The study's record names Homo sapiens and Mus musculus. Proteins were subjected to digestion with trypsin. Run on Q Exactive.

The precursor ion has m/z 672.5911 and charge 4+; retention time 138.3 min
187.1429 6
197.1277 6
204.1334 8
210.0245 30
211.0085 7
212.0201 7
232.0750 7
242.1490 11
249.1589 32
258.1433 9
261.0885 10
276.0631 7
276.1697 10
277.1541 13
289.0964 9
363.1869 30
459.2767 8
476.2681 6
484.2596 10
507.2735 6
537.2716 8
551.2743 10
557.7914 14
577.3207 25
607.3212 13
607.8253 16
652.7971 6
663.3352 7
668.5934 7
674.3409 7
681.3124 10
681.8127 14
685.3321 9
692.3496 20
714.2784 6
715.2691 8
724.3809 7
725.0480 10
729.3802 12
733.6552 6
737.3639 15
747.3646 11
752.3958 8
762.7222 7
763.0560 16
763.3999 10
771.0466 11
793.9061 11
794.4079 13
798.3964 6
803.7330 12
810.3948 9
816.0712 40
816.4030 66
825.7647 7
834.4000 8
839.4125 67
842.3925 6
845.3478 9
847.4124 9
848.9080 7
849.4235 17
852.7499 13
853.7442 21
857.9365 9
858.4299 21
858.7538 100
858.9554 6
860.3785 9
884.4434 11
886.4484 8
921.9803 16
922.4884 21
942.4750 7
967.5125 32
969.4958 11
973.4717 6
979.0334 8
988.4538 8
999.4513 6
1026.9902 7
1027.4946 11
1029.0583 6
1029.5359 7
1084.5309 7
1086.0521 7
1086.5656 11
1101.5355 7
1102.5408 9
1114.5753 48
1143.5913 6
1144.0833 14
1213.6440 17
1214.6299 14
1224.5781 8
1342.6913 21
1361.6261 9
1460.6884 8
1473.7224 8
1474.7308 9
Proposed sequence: LGAC[Carbamidomethyl]NDTLKQLMEVFKFDTISEK, firm, 99%
PTMs: carbamidomethylation on C4 | Molecular formula: C118H191N29O38S2 | Monoisotopic mass: 2686.3346 Da | Error: +0.2 ppm | Share of listed intensity explained: 61% | From protein: Antithrombin-III (Serpinc1, P32261) | Precursor neutral mass: 2686.335 Da | Order taken from the database: G2-A3, T7-L8, S21-K23
Peak identities: {"858.7538": "y22^3", "839.4125": "y7", "816.4030": "y20^3 M+1", "1114.5753": "y9", "816.0712": "y20^3", "967.5125": "y8", "363.1869": "y3", "577.3207": "y5", "922.4884": "y15^2 M+1", "1342.6913": "y11", "692.3496": "y6", "1213.6440": "y10", "849.4235": "y14-NH3^2", "763.0560": "y19^3 M+1", "607.8253": "b11^2", "921.9803": "y15^2", "737.3639": "y12^2", "1144.0833": "y19^2 M+1", "557.7914": "y9^2", "1214.6299": "b11", "607.3212": "y10^2", "794.4079": "y13^2 M+1", "242.1490": "b3", "793.9061": "y13^2", "1086.5656": "y18^2", "551.2743": "b10^2", "276.1697": "internal FK", "261.0885": "internal ME", "484.2596": "y8^2", "1474.7308": "b13", "258.1433": "y2-H2O", "857.9365": "y14^2", "289.0964": "internal GAC[Carbamidomethyl]", "715.2691": "b7-NH3", "1473.7224": "y12", "663.3352": "y11-NH3^2", "762.7222": "y19^3", "232.0750": "internal AC[Carbamidomethyl]", "1101.5355": "b10", "674.3409": "y6-H2O", "973.4717": "b9", "714.2784": "b7-H2O", "1143.5913": "y19^2", "1029.0583": "y17^2", "476.2681": "y4"}